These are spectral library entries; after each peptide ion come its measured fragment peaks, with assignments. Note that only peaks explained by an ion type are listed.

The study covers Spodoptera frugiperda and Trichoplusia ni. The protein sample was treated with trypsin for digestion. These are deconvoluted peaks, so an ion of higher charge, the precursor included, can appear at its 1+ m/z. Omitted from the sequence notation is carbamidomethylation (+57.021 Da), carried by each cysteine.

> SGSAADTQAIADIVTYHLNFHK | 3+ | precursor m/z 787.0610
'1457.760' '1000' "y12"; '1059.539' '812' "y8"; '1158.609' '573' "y9";
'214.082' '342' "b3-18"; '795.424' '329' "y6"; '232.092' '317' "b3";
'416.179' '311' "internal ADTQ"; '285.121' '310' "b4-18"; '230.114' '210' "internal TQ";
'1386.715' '207' "y11"; '958.485' '189' "y7"; '1271.683' '185' "y10";
'821.436' '181' "y14^2"; '356.155' '107' "b5-18"; '145.061' '106' "b2";
'159.076' '94' "internal SA"; '345.140' '92' "internal DTQ"; '729.377' '89' "y12^2";
'658.366' '88' "y5"; '885.466' '86' "y15^2"; '131.081' '82' "internal SA-28";
'545.287' '77' "y4"; '284.174' '76' "y2"; '371.195' '73' "internal AIAD";
'212.104' '72' "internal TQ-18"; '303.132' '71' "b4"; '471.184' '62' "b6-18";
'147.113' '54' "y1"; '201.124' '53' "internal VT"; '530.280' '53' "y8^2"
Confidence: 99%